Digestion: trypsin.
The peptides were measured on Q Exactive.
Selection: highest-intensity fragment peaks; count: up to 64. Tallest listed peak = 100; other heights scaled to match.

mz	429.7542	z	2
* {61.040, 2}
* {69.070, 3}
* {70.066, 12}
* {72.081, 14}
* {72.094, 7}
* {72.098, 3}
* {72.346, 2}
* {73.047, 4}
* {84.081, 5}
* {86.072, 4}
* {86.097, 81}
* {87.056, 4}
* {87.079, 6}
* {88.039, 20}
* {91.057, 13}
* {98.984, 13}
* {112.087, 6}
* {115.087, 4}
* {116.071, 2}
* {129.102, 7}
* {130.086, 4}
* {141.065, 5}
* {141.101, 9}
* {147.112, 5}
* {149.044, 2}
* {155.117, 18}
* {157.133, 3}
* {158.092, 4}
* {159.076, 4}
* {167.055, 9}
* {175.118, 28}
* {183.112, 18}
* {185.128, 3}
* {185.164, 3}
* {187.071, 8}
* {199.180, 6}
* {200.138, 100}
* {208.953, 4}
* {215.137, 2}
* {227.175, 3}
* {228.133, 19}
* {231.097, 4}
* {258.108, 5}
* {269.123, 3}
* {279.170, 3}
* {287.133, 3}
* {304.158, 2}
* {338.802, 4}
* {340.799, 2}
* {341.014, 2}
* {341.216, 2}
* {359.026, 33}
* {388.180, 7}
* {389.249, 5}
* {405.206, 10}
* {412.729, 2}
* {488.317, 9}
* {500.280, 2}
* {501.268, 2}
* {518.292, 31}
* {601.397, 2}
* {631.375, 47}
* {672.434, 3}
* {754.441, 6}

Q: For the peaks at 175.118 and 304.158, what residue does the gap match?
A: The residue mass of glutamate (E) is 129.043, which matches the gap of 129.040.

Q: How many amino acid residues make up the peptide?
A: Its length is 7 residues.

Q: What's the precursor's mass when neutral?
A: With 1.00728 as the proton mass, (m/z − 1.00728) × 2 = 857.494 Da.

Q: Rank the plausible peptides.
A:
1. NIILTER - high, 99%

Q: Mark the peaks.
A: 175.118: y1 +R, 304.158: y2 +E, 405.206: y3 +T, 518.292: y4 +L, 631.375: y5 +I, 228.133: b2 +NI, 341.216: b3 +I, 158.092: y1-NH3, 287.133: y2-NH3, 388.180: y3-NH3, 500.280: y4-H2O, 501.268: y4-NH3, 87.056: a1, 200.138: a2, 199.180: internal-II-CO, 215.137: internal-LT, 227.175: internal-II, 231.097: internal-TE, 86.097: imm L/I, 112.087: imm R-NH3

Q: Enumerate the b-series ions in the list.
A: b2 and b3.

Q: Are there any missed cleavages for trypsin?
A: Missed cleavages: none.

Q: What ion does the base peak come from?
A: m/z 200.138 is labelled a2, which refers to the first 2 residues (NI), charge 1+, minus CO.